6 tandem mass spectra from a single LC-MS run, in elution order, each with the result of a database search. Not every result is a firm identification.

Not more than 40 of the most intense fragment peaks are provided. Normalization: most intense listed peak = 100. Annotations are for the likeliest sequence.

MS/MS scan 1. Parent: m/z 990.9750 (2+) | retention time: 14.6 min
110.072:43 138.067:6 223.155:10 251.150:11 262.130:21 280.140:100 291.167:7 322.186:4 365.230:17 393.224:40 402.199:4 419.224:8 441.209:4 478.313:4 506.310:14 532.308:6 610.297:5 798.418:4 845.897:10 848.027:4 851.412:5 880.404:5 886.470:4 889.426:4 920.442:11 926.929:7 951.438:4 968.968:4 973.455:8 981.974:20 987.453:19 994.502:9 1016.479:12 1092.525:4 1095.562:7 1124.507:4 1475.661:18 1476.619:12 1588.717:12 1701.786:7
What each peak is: 291.17: y3; 419.22: y4; 532.31: y5; 994.50: y9; 1475.66: y14; 1588.72: y15; 851.41: y16(2+); 280.14: b3; 393.22: b4; 506.31: b5; 987.45: b10; 1124.51: b11; 845.90: b16(2+); 889.43: b17(2+); 402.20: y4-NH3; 1092.53: y10-NH3; 262.13: b3-H2O; 880.40: b17-H2O(2+); 365.23: a4; 478.31: a5; 981.97: parent-H2O(2+); 223.16: int HL-CO; 251.15: int HL; 322.19: int AHL; 110.07: imm H
Likeliest peptide: AAHLLGGETDHSHTLQSGK and a sodium ion in place of a proton (+21.982 Da), position not fixed by the fragments, 90%
Protein match: Fetuin B (fetub, A0A1S3KK24)

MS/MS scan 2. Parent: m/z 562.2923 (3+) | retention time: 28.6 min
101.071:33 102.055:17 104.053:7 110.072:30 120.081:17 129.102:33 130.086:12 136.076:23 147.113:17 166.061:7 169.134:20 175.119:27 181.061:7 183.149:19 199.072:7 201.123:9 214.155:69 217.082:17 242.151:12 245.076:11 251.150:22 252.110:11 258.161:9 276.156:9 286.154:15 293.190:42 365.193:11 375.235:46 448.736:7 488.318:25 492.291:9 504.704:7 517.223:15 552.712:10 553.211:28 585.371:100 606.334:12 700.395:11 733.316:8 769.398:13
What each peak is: 175.12: y1; 375.24: y3; 488.32: y4; 585.37: y5; 293.19: y5(2+); 700.40: y6; 242.15: b2; 492.29: b4; 606.33: b5; 769.40: b6; 101.07: a1; 214.16: a2; 199.07: int SE-H2O; 201.12: int TV; 217.08: int SE; 245.08: int ED; 251.15: int LH; 252.11: int HN; 365.19: int LHN; 102.06: imm E; 110.07: imm H; 136.08: imm Y
Likeliest peptide: (+57.02)-AILHNYSEDPITVR, 70%

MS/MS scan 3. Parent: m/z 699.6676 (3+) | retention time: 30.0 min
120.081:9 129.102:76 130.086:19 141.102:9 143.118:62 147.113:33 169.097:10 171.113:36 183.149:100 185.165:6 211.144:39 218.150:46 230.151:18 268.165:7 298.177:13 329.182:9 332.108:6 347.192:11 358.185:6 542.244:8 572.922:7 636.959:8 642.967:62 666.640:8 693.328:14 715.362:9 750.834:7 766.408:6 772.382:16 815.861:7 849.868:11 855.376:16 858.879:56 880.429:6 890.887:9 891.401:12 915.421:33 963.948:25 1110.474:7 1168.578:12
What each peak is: none made
Likeliest peptide: no confident match

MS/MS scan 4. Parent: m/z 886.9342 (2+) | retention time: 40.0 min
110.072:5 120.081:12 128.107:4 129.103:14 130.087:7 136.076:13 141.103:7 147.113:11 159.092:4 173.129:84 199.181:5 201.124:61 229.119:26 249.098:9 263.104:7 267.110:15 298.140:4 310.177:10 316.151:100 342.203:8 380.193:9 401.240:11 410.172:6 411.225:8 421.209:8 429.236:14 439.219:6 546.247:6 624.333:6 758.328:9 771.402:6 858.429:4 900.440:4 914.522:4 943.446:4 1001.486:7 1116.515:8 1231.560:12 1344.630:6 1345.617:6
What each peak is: 147.11: y1; 310.18: y2; 439.22: y3; 624.33: y4; 771.40: y5; 900.44: y6; 1001.49: y7; 1116.52: y8; 1231.56: y9; 1344.63: y10; 201.12: b2; 316.15: b3; 429.24: b4; 129.10: y1-H2O; 130.09: y1-NH3; 421.21: y3-H2O; 298.14: b3-H2O; 411.23: b4-H2O; 173.13: a2; 401.24: a4; 229.12: int ID; 342.20: int IDL; 120.08: imm F; 136.08: imm Y
Likeliest peptide: SIDLLDDTEFK(+57.02)EYK, 75%

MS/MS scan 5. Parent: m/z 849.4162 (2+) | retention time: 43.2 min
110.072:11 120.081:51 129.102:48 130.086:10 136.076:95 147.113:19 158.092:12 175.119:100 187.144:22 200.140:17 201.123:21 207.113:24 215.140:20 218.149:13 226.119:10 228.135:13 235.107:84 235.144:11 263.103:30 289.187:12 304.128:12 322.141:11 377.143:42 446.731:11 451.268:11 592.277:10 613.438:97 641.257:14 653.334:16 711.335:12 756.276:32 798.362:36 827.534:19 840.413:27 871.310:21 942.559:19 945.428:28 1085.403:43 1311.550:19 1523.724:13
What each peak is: 175.12: y1; 613.44: y5; 827.53: y7; 942.56: y8; 653.33: y11(2+); 235.11: b2; 322.14: b3; 641.26: b6; 756.28: b7; 871.31: b8; 1085.40: b10; 1523.72: b14; 158.09: y1-NH3; 304.13: b3-H2O; 207.11: a2; 840.41: parent-H2O(2+); 136.08: imm Y
Likeliest peptide: YASAPEDDVDILVIR and a sodium ion in place of a proton (+21.982 Da), position not fixed by the fragments, 90%

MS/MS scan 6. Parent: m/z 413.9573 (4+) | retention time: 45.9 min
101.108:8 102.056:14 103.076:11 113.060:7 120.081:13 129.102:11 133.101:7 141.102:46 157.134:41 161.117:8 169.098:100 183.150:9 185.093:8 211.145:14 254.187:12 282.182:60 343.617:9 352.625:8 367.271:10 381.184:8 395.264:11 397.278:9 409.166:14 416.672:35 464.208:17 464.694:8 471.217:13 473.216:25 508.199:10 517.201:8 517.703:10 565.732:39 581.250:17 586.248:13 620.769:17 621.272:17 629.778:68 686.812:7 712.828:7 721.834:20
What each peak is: none made
Likeliest peptide: none found

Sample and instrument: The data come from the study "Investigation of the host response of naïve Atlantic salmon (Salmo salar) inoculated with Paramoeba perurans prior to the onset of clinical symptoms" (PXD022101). The material is from Salmo salar. Peptides were generated by digestion with trypsin. Instrument: Q Exactive, HCD.